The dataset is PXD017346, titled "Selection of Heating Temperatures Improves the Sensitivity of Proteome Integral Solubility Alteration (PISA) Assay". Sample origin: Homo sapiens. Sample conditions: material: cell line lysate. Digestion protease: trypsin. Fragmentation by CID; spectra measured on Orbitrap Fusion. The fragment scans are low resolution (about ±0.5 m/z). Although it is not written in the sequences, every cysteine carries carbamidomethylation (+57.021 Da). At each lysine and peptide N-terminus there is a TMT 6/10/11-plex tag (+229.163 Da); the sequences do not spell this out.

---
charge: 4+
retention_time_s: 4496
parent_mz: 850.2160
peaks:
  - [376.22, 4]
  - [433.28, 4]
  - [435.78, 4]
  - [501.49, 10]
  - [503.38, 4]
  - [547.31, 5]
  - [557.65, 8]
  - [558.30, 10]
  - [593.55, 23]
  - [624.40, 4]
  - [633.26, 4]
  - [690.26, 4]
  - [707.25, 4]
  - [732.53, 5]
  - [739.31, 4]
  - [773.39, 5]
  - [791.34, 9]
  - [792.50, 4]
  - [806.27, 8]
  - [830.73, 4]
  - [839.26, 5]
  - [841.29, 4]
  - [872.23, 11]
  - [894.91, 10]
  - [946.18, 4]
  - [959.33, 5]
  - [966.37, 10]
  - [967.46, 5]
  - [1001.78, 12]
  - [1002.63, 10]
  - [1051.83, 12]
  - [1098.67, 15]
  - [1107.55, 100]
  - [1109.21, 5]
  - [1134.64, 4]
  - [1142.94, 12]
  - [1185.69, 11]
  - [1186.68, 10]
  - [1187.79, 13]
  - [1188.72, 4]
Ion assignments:
  376.22 y_1
  433.28 y_2
  501.49 b_7^2
  547.31 y_3
  593.55 b_9^2
  690.26 b_4
  773.39 b_5-H2O
  791.34 b_5
  792.50 b_5 M+1
  894.91 y_15^2 or b_15-H2O^2
  959.33 y_16^2
  966.37 y_7
  967.46 y_7 M+1
  1107.55 y_19^2
  1142.94 y_20^2
  1185.69 b_9
  1186.68 b_9 M+1
First choice: IEAFTPLLAPAQEPVTLLGQIGCDSNGK (high)
Chemical formula: C146[13C]8H251N35[15N]2O46S
Monoisotopic mass: 3396.8369 Da
Error: -0.6 ppm
Matched intensity: 59%
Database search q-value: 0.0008
Organism: Homo sapiens
Neutral mass: 3396.835 Da
Residues the ladder does not order: I1-F4, P6-L7, P10-Q12, E13-I21, G22-S25